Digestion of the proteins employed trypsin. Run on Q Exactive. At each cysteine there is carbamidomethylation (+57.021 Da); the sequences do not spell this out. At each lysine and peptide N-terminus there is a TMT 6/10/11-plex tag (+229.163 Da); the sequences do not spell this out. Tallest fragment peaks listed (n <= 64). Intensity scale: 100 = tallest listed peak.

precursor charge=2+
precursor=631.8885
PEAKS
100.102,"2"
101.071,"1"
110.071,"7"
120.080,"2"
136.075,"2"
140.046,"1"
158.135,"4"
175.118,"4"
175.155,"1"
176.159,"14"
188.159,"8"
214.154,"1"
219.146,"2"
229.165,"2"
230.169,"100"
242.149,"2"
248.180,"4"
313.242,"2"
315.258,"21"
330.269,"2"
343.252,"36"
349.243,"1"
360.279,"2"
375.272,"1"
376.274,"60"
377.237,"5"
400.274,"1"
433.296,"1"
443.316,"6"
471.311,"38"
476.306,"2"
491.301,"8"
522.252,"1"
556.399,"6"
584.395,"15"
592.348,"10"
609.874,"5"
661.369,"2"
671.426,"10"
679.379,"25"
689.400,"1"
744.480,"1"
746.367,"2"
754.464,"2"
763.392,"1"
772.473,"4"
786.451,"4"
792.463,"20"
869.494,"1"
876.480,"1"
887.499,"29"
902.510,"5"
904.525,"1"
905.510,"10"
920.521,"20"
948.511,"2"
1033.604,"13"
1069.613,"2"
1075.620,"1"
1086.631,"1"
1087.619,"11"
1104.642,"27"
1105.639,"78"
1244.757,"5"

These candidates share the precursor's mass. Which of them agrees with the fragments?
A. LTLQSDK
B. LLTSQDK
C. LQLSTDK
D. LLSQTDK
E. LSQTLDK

Pick C, LQLSTDK. b and y ions matched: 6 for A, 6 for B, 12 for C, 8 for D and 6 for E.

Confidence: 0.99
Ion assignments: 230.169 intact tag; 376.274 y1; 471.311 b2; 343.252 b1; 887.499 b6; 679.379 y4; 315.258 a1; 792.463 y5; 920.521 y6; 584.395 b3; 671.426 b4; 592.348 y3; 491.301 y2; 556.399 a3; 443.316 a2; 902.510 y6-H2O; 772.473 b5; 661.369 y4-H2O; 754.464 b5-H2O; 242.149 QL internal; 101.071 imm Q; 744.480 a5; 214.154 QL-CO internal; 869.494 b6-H2O